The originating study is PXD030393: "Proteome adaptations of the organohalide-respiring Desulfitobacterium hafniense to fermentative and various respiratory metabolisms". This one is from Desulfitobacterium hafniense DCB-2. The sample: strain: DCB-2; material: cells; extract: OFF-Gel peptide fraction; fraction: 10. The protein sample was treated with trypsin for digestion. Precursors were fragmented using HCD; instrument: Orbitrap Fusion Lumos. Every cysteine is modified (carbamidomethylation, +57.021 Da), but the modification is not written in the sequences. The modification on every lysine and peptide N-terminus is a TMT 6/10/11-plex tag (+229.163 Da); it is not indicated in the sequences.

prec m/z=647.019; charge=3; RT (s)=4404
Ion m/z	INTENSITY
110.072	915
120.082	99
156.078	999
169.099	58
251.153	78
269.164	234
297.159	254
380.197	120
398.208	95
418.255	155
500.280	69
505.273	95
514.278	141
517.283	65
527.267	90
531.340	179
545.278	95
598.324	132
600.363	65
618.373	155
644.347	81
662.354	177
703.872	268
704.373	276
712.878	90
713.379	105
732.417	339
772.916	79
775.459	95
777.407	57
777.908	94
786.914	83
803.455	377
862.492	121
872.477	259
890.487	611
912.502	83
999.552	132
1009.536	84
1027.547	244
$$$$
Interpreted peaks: y1 = 156.08, y2 = 269.16, y8 = 912.50, b2 = 418.26, b3 = 531.34, b4 = 618.37, b5 = 732.42, b6 = 803.46, b7 = 890.49, b8 = 1027.55, b8++ = 514.28, b10++ = 598.32, b11++ = 662.35, b12++ = 712.88, y2-H2O = 251.15, b4-H2O = 600.36, b7-H2O = 872.48, b8-H2O = 1009.54, b8-H2O++ = 505.27, b12-H2O++ = 703.87, b13-H2O++ = 777.41, a6 = 775.46, a7 = 862.49, a8 = 999.55, int PA = 169.10, int PAQ = 297.16, int PAQT = 398.21, int PAQTF = 545.28, int PAQTFV = 644.35, Imm-H = 110.07, Imm-F = 120.08, b12-H2O++ iso1 = 704.37, b12++ iso1 = 713.38, b13-H2O++ iso1 = 777.91
Likeliest peptide: STISNASHPAQTFVLH (prob. 0.99)
PTMs: only the fixed ones
Explained intensity: 93%
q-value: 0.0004
Source protein: Aminotransferase class I and II (Dhaf_2948, B8FYP8)
Precursor neutral mass: 1938.035 Da
Termini: one end was not made by the enzyme
Order not fixed by the main ion series: S1-T2, P9-A10, F13-V14